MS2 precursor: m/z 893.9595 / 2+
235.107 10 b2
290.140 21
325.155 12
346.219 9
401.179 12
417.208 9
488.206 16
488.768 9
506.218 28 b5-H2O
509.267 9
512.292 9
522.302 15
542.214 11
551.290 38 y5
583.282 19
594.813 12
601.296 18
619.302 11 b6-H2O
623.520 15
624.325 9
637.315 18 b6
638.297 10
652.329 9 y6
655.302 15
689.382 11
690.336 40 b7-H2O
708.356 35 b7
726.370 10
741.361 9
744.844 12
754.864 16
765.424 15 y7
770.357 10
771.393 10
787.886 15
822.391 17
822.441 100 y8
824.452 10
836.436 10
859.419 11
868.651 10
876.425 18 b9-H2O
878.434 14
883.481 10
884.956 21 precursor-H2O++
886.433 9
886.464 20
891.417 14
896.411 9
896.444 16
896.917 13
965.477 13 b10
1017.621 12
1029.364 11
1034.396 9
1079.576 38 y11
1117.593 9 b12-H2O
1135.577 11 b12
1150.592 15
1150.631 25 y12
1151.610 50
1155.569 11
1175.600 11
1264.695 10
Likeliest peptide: YATTSIASVAGLTAAAYR
Confidence: strong
Modified residues: none | Monoisotopic mass: 1785.9261 Da | Explained intensity: 42% | Bonds covered: 7 of 17 | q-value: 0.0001 | Termini: one end was not made by the enzyme

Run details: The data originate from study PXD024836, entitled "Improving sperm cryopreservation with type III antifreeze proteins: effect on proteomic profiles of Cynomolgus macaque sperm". The sample: organism: Macaca fascicularis; material: sperm. Digestion of the proteins employed trypsin. Measured on timsTOF Pro.